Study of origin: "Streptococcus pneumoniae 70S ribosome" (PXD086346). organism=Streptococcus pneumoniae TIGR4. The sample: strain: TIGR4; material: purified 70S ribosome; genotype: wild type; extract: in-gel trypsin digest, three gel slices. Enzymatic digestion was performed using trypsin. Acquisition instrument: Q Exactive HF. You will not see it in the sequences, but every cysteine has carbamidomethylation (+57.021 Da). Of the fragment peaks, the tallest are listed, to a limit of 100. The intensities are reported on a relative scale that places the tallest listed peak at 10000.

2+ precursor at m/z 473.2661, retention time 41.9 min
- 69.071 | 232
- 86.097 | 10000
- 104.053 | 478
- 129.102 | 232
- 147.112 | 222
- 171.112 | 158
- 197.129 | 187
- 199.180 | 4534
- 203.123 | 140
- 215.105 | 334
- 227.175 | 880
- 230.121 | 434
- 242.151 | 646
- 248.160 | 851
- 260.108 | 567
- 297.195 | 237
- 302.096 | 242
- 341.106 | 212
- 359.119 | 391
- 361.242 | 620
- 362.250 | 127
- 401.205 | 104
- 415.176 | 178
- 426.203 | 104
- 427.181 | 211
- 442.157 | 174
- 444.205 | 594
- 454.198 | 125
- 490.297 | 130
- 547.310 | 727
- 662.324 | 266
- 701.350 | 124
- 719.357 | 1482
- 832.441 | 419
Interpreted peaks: y1+ +K 147.112, y2+ +T 248.160, y3+ +L 361.242, y5+ +GE 547.310, y7+ +GN[+0.9840] 719.357, y8+ +L 832.441, b2+ +IL 227.175, y1-H2O+ 129.102, y7-H2O+ 701.350, a2+ 199.180, internal-LG 171.112, internal-N[+0.9840]GE 302.096, internal-GN[+0.9840]GE 359.119, internal-GELT 401.205, imm L/I 86.097
Shortlist: {"ILGN[+0.9840]GELTK": "99%"}
Chemical formula: C41H72N10O15; Monoisotopic mass: 944.5179 Da; Mass error: -0.2 ppm; Matched intensity: 80%; Taxon: Streptococcus pneumoniae; Precursor neutral mass: 944.518 Da